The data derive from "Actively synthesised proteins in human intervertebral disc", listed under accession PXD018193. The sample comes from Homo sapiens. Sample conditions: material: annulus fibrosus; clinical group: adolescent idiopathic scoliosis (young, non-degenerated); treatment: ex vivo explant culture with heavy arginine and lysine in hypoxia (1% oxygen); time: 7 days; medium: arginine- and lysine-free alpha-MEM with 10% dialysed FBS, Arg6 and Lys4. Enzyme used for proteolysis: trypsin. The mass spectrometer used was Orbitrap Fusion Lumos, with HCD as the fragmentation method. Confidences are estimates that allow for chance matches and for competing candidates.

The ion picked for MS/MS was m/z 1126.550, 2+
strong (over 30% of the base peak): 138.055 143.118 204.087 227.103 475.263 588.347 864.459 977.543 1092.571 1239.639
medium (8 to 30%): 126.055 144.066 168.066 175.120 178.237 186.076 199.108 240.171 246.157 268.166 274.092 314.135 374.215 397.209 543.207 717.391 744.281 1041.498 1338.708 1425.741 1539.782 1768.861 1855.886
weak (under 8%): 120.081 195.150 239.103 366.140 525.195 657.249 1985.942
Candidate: (+57.02)-IPESGGDNSVFDIFELTGAAR [high]
Molecular formula: C98H150N26O35 | Monoisotopic mass: 2251.0757 Da | Intensity explained: 73% | Backbone bonds with an ion: 17 of 20 | Taxon: Homo sapiens | Precursor neutral mass: 2251.085 Da
Ion assignments: 120.081 is immonium F; 143.118 is a1; 175.120 is y1; 199.108 is int PE-CO; 227.103 is int PE; 240.171 is a2; 246.157 is y2; 268.166 is b2; 314.135 is int PES; 374.215 is y4; 397.209 is b3; 475.263 is y5; 543.207 is int PESGGD; 588.347 is y6; 717.391 is y7; 864.459 is y8; 977.543 is y9; 1041.498 is y20++; 1092.571 is y10; 1239.639 is y11; 1338.708 is y12; 1425.741 is y13; 1539.782 is y14; 1768.861 is y17; 1855.886 is y18